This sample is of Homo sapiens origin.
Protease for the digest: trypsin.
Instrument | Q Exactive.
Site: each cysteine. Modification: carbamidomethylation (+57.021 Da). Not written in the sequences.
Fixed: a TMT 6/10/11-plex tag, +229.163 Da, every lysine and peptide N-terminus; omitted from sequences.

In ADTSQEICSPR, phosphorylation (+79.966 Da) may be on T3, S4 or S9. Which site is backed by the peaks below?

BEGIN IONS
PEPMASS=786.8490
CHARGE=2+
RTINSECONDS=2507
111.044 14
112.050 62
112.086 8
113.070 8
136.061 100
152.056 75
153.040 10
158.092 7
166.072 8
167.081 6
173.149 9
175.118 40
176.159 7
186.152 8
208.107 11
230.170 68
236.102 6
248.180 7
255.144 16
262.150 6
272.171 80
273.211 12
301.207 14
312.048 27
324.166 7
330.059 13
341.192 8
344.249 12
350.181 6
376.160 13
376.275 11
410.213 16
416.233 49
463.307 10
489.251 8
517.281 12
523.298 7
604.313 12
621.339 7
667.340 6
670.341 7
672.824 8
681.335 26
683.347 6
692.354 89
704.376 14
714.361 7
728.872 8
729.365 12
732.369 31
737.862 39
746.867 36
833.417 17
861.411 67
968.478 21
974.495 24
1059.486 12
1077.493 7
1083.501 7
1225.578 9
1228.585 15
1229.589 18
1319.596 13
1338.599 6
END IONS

The position is S9, as in ADTSQEICS[Phospho]PR. The evidence from b5 at 732.369, b6 at 861.411 and b7 at 974.495 fits S9 and not S4. It is S9, and not T3, that fits b5 at 732.369, b6 at 861.411 and b7 at 974.495.

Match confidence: 99%
What each peak is: 272.17 y2 | 230.17 tag ion | 861.41 b6 | 416.23 b2 | 175.12 y1 | 737.86 p-98^2 | 732.37 b5 | 974.50 b7 | 833.42 a6 | 255.14 y2-17 | 301.21 b1 | 704.38 a5 | 604.31 b4 | 517.28 b3 | 273.21 a1 | 1059.49 y9-98 | 341.19 y3-98 | 112.09 imm. R-17 | 158.09 y1-17 | 714.36 b5-18